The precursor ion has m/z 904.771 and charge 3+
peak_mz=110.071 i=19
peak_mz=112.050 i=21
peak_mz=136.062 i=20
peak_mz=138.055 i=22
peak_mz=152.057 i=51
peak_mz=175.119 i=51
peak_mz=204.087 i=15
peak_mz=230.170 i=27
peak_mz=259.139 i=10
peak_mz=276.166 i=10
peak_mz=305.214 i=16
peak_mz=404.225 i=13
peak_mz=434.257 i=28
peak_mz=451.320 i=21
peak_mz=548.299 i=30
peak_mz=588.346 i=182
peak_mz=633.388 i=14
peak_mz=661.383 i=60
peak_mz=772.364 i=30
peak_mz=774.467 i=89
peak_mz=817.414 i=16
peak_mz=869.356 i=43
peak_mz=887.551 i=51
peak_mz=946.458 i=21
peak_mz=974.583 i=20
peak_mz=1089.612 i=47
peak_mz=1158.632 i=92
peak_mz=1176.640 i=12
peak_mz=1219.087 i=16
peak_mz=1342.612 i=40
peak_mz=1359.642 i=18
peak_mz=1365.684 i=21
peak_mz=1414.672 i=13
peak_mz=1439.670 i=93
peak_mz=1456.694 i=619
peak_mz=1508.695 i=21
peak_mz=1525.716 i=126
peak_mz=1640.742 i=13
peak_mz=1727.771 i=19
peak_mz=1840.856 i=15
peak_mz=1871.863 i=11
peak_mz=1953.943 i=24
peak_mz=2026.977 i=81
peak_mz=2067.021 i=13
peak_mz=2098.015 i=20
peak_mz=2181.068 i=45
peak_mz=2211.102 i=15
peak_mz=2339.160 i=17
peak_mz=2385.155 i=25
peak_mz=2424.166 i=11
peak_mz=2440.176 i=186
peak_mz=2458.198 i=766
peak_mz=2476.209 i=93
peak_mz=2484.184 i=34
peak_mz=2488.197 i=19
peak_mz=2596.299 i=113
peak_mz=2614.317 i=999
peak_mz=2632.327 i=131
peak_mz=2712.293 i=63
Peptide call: (tmtpro)-ENLLLSDS(ph)PPC(cam)RENDAIQTR (99%)
Bonds covered: 15 of 19; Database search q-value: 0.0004; Protein match: Rho-associated protein kinase 2 (Rock2, Q62868); Taxon: Rattus norvegicus; Neutral mass: 2711.291 Da
Assigned peaks:
y12: 1456.694
y5: 588.346
y13-H3PO4: 1525.716
y12-NH3: 1439.670
b8-H3PO4: 1158.632
b4: 774.467
b15-H3PO4: 2026.977
parent: 2712.293
b3: 661.383
y1: 175.119
b5: 887.551
b7: 1089.612
y19-H3PO4: 2181.068
y11-NH3: 1342.612
b2: 548.299
b1: 434.257
y17-H3PO4: 1953.943
y8: 946.458
b16-H3PO4: 2098.015
b6: 974.583
y15-H3PO4: 1727.771
y11: 1359.642
b18-H3PO4: 2339.160
y7: 817.414
tag ion: 305.214
b17-H3PO4: 2211.102
y16-H3PO4: 1840.856
a3: 633.388
y14-H3PO4: 1640.742
y18-H3PO4: 2067.021
y3: 404.225
y2-NH3: 259.139
y2: 276.166

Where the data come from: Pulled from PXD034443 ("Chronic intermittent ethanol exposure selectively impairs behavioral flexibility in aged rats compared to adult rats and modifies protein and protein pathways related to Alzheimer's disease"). This one is from Rattus norvegicus. Sample details: material: hippocampus; time: young adult (8 weeks old at start); extract: phosphopeptide enrichment; tmt mix: ethanol gavage and water gavage rats; fraction: 10. Peptides were produced with trypsin as the protease. Source instrument: Q Exactive HF.